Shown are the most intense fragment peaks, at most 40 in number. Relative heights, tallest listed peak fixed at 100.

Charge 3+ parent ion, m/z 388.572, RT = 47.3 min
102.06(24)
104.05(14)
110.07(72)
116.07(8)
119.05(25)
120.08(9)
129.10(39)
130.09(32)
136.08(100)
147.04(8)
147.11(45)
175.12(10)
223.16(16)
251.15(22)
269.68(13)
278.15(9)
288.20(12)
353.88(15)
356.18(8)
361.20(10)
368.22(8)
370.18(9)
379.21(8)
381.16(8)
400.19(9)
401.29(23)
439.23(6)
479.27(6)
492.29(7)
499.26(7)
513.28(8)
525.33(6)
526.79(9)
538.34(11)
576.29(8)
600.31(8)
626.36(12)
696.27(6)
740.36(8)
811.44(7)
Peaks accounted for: 175.12 [y1 +R] | 288.20 [y2 +L] | 401.29 [y3 +L] | 538.34 [y4 +H] | 269.68 [y4++] | 525.33 [y8++] | 400.19 [b3 +NER] | 513.28 [b4 +I] | 626.36 [b5 +L] | 102.06 [immonium E] | 110.07 [immonium H]
Candidates, best first:
1) NERILHLLR 99%
Theoretical neutral mass: 1162.6935 Da; Bonds covered: 7 of 8; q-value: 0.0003

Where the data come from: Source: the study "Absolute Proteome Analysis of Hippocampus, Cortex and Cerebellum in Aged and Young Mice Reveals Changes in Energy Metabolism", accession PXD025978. Taxon: Mus musculus. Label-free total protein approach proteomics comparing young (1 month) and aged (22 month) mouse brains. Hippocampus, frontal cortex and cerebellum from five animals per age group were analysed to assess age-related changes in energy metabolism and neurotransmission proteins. Recorded for this sample: strain: C57BL/10J; extract: SDS lysate, MED FASP LysC and trypsin digest. Enzymatic digestion was performed using trypsin. Acquisition details: instrument Q Exactive HF, fragmentation HCD.